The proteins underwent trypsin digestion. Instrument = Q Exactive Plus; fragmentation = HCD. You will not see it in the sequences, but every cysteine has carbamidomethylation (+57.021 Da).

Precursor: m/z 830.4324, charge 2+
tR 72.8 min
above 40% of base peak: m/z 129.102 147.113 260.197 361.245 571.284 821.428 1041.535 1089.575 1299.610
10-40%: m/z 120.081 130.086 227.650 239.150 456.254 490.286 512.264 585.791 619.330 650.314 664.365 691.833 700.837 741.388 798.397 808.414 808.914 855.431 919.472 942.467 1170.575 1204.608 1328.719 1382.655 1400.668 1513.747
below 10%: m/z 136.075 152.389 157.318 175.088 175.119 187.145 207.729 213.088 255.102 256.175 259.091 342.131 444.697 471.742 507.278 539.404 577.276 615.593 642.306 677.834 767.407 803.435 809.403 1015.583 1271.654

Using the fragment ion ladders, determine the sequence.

For the precursor at m/z 830.4324 in charge state 2+, the neutral mass is 1658.850 Da.

Starting from water plus a proton (19.018), the y series reads from the C-terminus:
y1 147.113: +128.095 = K
y2 260.197: +113.084 = L/I
y3 361.245: +101.048 = T
y4 490.286: +129.041 = E
y5 619.330: +129.044 = E
y? 919.472: +300.142 = possibly H + Y, or N + W (order not shown)
y? 1089.575: +170.103 = possibly A + V, or G + L/I (order not shown)
y? 1204.608: +115.033 = D
Mass difference, last y ion to MH+: 455.25 = an unread stretch

We read the b series from the N-terminus, starting from a proton (1.007):
b2 256.175: +255.168 = possibly R + V (order not shown)
b4 456.254: +200.079 = possibly A + E (order not shown)
b5 571.284: +115.030 = D
b7 741.388: +170.104 = possibly A + V, or G + L/I (order not shown)
b8 855.431: +114.043 = N
b9 942.467: +87.036 = S
b10 1041.535: +99.068 = V
b11 1170.575: +129.040 = E
b12 1299.610: +129.035 = E
b13 1400.668: +101.058 = T
b14 1513.747: +113.079 = L/I
Gap from the last b ion to MH+ - H2O: 128.10 = K

What the steps support is [255.168 Da][200.079 Da]D[170.104 Da]NSVEETLK; they leave the rest open. Any L could be I.

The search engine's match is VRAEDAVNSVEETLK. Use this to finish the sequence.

- VR: calculated 255.170, observed 255.168
- AE: calculated 200.080, observed 200.079
- AV: calculated 170.106, observed 170.104
Peptide mass: 1658.848 Da (calculated).

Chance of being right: 99%
Marked peaks:
y1-H2O	129.10
y1-NH3	130.09
y1	147.11
b2-NH3	239.15
b2	256.18
internal-EE	259.09
y2	260.20
y3	361.25
b4	456.25
b9++	471.74
y4	490.29
b10-H2O++	512.26
b5	571.28
b11-NH3++	577.28
b11++	585.79
y5	619.33
b12++	650.31
b13-H2O++	691.83
b13++	700.84
b7	741.39
p-H2O++	821.43
b8	855.43
y8	919.47
b9	942.47
b10	1041.54
y10	1089.58
b11	1170.58
y11	1204.61
b12	1299.61
b13-H2O	1382.66
b13	1400.67
b14	1513.75